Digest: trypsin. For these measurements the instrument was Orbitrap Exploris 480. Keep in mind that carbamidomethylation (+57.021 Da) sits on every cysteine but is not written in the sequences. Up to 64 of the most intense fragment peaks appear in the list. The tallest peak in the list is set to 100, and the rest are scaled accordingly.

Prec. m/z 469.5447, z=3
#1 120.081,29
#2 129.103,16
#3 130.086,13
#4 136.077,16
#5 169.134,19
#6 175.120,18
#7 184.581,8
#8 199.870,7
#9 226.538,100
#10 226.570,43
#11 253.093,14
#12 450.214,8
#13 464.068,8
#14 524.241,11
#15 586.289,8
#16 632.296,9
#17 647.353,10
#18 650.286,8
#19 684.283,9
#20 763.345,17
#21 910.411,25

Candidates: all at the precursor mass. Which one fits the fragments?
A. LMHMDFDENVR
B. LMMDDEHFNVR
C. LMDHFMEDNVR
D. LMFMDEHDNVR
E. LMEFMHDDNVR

Final answer: C, LMDHFMEDNVR. Match counts for b and y ions: 2 for A, 1 for B, 5 for C, 1 for D and 1 for E.

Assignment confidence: secure, 99%
Marked peaks:
  120.081 immonium F
  910.411 y7
  175.120 y1
  763.345 y6
  524.241 y8^2+
  632.296 y5